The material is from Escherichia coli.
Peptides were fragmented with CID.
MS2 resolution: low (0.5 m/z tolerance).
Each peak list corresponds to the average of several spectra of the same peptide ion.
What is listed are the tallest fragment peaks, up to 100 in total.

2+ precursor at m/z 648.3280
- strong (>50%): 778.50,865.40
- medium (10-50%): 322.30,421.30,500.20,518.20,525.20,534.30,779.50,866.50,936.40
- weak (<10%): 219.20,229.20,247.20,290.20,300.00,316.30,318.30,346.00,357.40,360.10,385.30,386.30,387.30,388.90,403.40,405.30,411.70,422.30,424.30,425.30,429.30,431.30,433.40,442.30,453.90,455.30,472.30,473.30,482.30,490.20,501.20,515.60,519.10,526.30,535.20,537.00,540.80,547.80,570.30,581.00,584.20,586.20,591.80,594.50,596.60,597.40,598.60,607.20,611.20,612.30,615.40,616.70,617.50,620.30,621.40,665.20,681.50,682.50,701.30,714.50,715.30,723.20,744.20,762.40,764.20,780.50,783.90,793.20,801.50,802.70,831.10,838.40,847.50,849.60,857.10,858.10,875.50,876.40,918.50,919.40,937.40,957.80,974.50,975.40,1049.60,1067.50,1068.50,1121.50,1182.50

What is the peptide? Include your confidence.
IDMASPFIVM(+15.99)R
ID confidence: confident, 99%

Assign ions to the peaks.
322.30  y2 +M(+15.99)R
421.30  y3 +V
534.30  y4 +I
681.50  y5 +F
778.50  y6 +P
865.40  y7 +S
936.40  y8 +A
1067.50  y9 +M
360.10  b3 +IDM
431.30  b4 +A
518.20  b5 +S
615.40  b6 +P
762.40  b7 +F
875.50  b8 +I
974.50  b9 +V
918.50  y8-H2O
919.40  y8-NH3
525.20  y9-H2O²⁺
500.20  b5-H2O
597.40  b6-H2O
422.30  y3 M+1
501.20  b5-H2O M+1
519.10  b5 M+1
535.20  y4 M+1
682.50  y5 M+1
779.50  y6 M+1
866.50  y7 M+1
876.40  b8 M+1
937.40  y8 M+1
975.40  b9 M+1
1068.50  y9 M+1

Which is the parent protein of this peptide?
Glutamine--tRNA ligase (glnS, P00962), residues 177 to 187.

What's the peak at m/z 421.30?
Identity of m/z 421.30: y3 - the last 3 residues (VMR), charge 1+.

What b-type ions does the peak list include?
b3, b4, b5, b6, b7, b8 and b9.

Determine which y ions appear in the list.
y2, y3, y4, y5, y6, y7, y8 and y9.